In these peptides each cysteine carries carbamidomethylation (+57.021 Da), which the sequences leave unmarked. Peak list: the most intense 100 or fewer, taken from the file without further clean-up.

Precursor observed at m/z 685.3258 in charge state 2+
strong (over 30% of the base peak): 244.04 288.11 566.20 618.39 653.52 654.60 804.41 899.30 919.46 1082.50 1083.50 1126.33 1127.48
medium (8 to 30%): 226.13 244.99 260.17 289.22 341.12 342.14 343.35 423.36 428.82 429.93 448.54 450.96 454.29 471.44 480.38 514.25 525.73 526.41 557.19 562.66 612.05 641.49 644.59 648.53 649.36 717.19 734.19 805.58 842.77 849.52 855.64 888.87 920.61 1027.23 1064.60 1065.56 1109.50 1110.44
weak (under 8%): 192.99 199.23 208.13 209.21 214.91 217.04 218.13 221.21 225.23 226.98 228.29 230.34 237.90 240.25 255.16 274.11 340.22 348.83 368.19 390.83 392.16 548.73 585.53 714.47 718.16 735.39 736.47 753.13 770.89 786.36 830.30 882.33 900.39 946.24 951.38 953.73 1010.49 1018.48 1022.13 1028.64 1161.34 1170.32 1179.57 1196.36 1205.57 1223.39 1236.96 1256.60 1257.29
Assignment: [Delta:H(2)C(2)]-FNYDSVM[Oxidation]QVPK (confidence 85%)
Modified residues: an acetaldehyde adduct on the N-terminus and oxidation on M7
Mass error: -1.0 ppm
Intensity explained: 57%
Bond coverage: 9 of 10
Precursor neutral mass: 1368.637 Da
Residues the ladder does not order: F1-N2
Interpreted peaks: 226.13 is y2-H2O | 244.04 is y2 | 260.17 is a2 | 288.11 is b2 | 423.36 is a3 | 454.29 is y4-NH3 | 471.44 is y4 | 566.20 is b4 | 618.39 is y5 | 717.19 is y6 | 718.16 is y6 isotope | 734.19 is b6-H2O | 786.36 is y7-H2O | 804.41 is y7 | 805.58 is y7 isotope | 882.33 is b7-NH3 | 899.30 is b7 | 900.39 is b7 isotope | 919.46 is y8 | 920.61 is y8 isotope | 1010.49 is b8-NH3 | 1027.23 is b8 | 1082.50 is y9 | 1083.50 is y9 isotope | 1109.50 is b9-NH3 | 1110.44 is b9-NH3 isotope | 1126.33 is b9 | 1127.48 is b9 isotope | 1179.57 is y10-NH3 | 1205.57 is b10-H2O | 1223.39 is b10

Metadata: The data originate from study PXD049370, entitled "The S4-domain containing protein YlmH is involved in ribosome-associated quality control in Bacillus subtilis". Sample from Bacillus subtilis subsp. subtilis str. 168. The sample: strain: 168; material: cells; medium: LB; extract: anti-FLAG affinity pull-down, in-gel tryptic digest. Protease for the digest: trypsin. MS used: Q Exactive Plus. The fragment scans are low resolution (about ±0.5 m/z).